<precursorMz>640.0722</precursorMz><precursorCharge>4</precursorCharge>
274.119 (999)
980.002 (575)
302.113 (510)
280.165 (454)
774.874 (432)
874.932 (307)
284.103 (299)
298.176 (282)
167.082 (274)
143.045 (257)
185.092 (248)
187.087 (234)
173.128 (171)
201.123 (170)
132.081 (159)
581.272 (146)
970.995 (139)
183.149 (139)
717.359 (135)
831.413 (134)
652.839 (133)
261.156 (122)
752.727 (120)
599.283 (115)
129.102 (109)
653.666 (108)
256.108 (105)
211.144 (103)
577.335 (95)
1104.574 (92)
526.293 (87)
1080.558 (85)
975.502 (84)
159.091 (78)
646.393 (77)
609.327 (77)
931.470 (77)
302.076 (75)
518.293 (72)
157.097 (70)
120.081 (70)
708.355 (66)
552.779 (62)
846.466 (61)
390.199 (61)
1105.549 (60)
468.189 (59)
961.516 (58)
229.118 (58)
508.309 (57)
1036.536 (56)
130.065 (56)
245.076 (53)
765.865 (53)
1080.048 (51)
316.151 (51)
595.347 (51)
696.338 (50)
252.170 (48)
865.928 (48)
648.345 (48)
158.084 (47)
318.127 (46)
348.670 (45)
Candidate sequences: {"DWPSLPLSLDESIEEAEKKENK": 0.99}
Formula: C112H177N27O41
Error: +0.1 ppm
Matched intensity: 85%
Bond coverage: 18 of 21
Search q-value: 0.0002
Interpreted peaks:
a2+ 274.119
y17++ 980.002
b2+ 302.113
int(PSL-H2O) 280.165
y13++ 774.874
y15++ 874.932
b2-H2O+ 284.103
int(PSL) 298.176
int(PS-H2O) 167.082
int(PS) 185.092
y3-NH3++ 187.087
int(SL-CO) 173.128
int(SL) 201.123
b5-H2O+ 581.272
y17-H2O++ 970.995
int(LP-CO) 183.149
y12++ 717.359
y14++ 831.413
y11++ 652.839
y2+ 261.156
y20+++ 752.727
b5+ 599.283
y1-H2O+ 129.102
y17+++ 653.666
int(LP) 211.144
y19++ iso1 1080.558
y8+ 975.502
immonium W 159.091
y5+ 646.393
y10++ 609.327
y16++ 931.470
y4+ 518.293
int(PS-CO) 157.097
y12-H2O++ 708.355
y9++ 552.779
y7+ 846.466
y3+ 390.199
b4-H2O+ 468.189
int(LD) 229.118
y18++ 1036.536
int(DE) 245.076
y13-H2O++ 765.865
y19++ 1080.048
int(SLD) 316.151
int(PSLPLS) 595.347
b6+ 696.338
y15-H2O++ 865.928

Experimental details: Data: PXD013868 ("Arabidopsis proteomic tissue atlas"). Organism(s): Arabidopsis thaliana. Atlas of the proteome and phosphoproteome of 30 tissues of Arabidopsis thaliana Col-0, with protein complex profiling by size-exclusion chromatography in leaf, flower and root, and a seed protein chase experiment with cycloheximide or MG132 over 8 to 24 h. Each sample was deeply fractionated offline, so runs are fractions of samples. Sample details: strain: Columbia-0; genotype: wild type. Cleavage enzyme: trypsin. Setup: Q Exactive HF, HCD.